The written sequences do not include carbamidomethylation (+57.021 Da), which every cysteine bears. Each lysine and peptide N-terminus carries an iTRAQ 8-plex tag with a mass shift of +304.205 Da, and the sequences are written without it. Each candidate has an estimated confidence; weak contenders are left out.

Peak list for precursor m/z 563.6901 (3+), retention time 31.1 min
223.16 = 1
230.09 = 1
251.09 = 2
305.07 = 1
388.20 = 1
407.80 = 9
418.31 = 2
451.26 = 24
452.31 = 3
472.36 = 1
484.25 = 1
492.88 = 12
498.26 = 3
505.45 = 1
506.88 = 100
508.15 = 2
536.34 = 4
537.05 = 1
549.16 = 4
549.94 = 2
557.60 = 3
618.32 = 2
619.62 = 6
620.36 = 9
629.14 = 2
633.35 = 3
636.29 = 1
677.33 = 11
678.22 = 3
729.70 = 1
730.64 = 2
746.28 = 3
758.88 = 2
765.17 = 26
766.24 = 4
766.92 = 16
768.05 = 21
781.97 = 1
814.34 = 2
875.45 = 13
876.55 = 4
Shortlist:
#1 ISQLEHILK	0.99
Modified residues: only the fixed ones
Formula: C63[13C]14H133N19[15N]2O20
Calculated mass: 1688.0446 Da
Intensity explained: 59%
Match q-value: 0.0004
From protein: DNA topoisomerase 2 (TOP2, P06786)
Precursor neutral mass: 1688.048 Da
Stretches of unproven order: I1-Q3
Fragment assignments: 407.80 is y4(2+), 451.26 is y1, 452.31 is y1 M+1, 506.88 is b6(2+), 557.60 is precursor-H2O(3+), 620.36 is b8(2+), 633.35 is b3, 677.33 is y3, 678.22 is y3 M+1, 746.28 is b4, 875.45 is b5, 876.55 is b5 M+1

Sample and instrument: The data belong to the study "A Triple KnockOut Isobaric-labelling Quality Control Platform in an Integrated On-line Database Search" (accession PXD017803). The origin of the sample is Saccharomyces cerevisiae. The peptides result from digestion with trypsin. Fragmentation technique: CID. MS2 resolution: low (0.5 m/z tolerance).